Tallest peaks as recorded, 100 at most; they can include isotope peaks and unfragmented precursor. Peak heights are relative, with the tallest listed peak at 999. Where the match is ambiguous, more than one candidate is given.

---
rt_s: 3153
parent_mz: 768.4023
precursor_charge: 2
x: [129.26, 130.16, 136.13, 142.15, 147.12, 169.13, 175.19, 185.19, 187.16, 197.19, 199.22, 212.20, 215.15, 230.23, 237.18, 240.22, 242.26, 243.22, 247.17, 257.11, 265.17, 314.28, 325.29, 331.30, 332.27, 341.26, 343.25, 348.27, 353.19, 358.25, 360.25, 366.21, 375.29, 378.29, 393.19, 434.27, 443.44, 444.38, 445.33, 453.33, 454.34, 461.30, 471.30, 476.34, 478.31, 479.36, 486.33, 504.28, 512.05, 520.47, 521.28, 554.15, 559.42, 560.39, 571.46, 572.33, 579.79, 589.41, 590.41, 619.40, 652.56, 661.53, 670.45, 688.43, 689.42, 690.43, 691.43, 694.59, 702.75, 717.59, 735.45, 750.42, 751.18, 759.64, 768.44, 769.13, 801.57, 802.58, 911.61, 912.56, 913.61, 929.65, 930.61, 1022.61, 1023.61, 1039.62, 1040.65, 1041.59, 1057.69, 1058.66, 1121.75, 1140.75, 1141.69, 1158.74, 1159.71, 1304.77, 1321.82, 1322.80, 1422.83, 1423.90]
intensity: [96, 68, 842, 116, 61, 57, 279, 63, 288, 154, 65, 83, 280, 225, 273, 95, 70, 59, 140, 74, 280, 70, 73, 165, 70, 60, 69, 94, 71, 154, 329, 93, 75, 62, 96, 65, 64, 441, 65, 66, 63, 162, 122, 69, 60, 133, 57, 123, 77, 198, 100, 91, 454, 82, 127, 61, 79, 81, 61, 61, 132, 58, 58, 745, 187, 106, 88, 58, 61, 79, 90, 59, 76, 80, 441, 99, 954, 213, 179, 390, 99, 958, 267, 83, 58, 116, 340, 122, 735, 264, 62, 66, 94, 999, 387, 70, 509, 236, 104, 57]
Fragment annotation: 175.19 y1 +R; 331.30 y2 +K[Formyl]; 444.38 y3 +L; 559.42 y4 +D; 688.43 y5 +E; 801.57 y6 +L; 929.65 y7 +Q; 1057.69 y8 +Q; 1158.74 y9 +T; 1321.82 y10 +Y; 661.53 y10(2+); 1422.83 y11 +T; 215.15 b2 +LT; 378.29 b3 +Y; 479.36 b4 +T; 735.45 b6 +QQ; 314.28 y2-17; 670.45 y5-18; 911.61 y7-18; 912.56 y7-17; 1039.62 y8-18; 1040.65 y8-17; 1140.75 y9-18; 1141.69 y9-17; 1304.77 y10-17; 652.56 y10-18(2+); 197.19 b2-18; 360.25 b3-18; 461.30 b4-18; 589.41 b5-18; 717.59 b6-18; 187.16 a2; 759.64 precursor-18(2+); 136.13 imm(Y); 445.33 y3 13C; 560.39 y4 13C; 689.42 y5 13C; 802.58 y6 13C; 913.61 y7-17 13C; 930.61 y7 13C; 1041.59 y8-17 13C; 1058.66 y8 13C; 1159.71 y9 13C; 1322.80 y10 13C; 1423.90 y11 13C
Best candidate: LTYTQQLEDLK[Formyl]R (0.90)
Mods: formylation on K11
Molecular formula: C67H110N18O23
Monoisotopic mass: 1534.7991 Da
Share of listed intensity explained: 70%
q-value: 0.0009
Order not shown by the fragments: none

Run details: The sample derives from Homo sapiens. Sample details: material: skeletal muscle biopsy; clinical group: healthy (no neuromuscular disorder); extract: whole tissue protein lysate, tryptic digest. The protein sample was treated with trypsin for digestion. These are HCD spectra acquired on Orbitrap Fusion Lumos. MS2 resolution: low (0.5 m/z tolerance).